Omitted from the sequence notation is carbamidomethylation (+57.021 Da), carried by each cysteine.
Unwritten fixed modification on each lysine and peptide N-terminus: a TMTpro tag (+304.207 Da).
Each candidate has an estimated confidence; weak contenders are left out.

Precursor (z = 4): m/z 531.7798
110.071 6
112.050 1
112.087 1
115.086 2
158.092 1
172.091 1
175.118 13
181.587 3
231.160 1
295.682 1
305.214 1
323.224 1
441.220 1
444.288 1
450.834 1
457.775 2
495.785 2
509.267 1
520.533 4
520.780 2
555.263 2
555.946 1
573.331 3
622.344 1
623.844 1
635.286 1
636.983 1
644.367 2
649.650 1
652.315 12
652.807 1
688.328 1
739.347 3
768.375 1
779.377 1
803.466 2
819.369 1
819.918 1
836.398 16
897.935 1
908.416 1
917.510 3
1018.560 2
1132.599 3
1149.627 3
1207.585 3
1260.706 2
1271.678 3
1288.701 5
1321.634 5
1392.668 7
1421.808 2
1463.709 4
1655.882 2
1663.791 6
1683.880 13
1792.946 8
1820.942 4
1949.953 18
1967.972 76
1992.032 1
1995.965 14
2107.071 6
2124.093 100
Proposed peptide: REAAANTNRPSPGGHER, probability 0.99
PTMs: only the fixed ones
Mass error: -0.2 ppm
Share of listed intensity explained: 61%
Protein: Nuclear protein 1 (Nupr1, Q9WTK0)
Neutral mass: 2123.090 Da
Peak identities: 110.07 -> imm. H; 112.09 -> imm. R-NH3; 158.09 -> y1-NH3; 175.12 -> y1; 231.16 -> b1(2+); 295.68 -> b2(2+); 305.21 -> whole tag; 441.22 -> y3; 555.26 -> y5; 573.33 -> b2-NH3; 635.29 -> y6-NH3; 644.37 -> b3-NH3; 652.32 -> y6; 652.81 -> y12-NH3(2+); 688.33 -> y13-NH3(2+); 739.35 -> y7; 803.47 -> b5; 819.37 -> y8-NH3; 836.40 -> y8; 917.51 -> b6; 1018.56 -> b7; 1132.60 -> b8; 1207.59 -> y11; 1260.71 -> a9; 1271.68 -> b9-NH3; 1288.70 -> b9; 1321.63 -> y12; 1392.67 -> y13; 1463.71 -> y14; 1655.88 -> a14; 1663.79 -> y16; 1683.88 -> b14; 1792.95 -> a15; 1820.94 -> b15; 2124.09 -> precursor

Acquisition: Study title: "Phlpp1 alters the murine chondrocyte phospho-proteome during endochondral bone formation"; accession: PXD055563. Taxon: Mus musculus. Sample conditions: material: chondrocytes; extract: total protein (unenriched); fraction: 01. Digestion was done with trypsin. Measured on Orbitrap Fusion Lumos.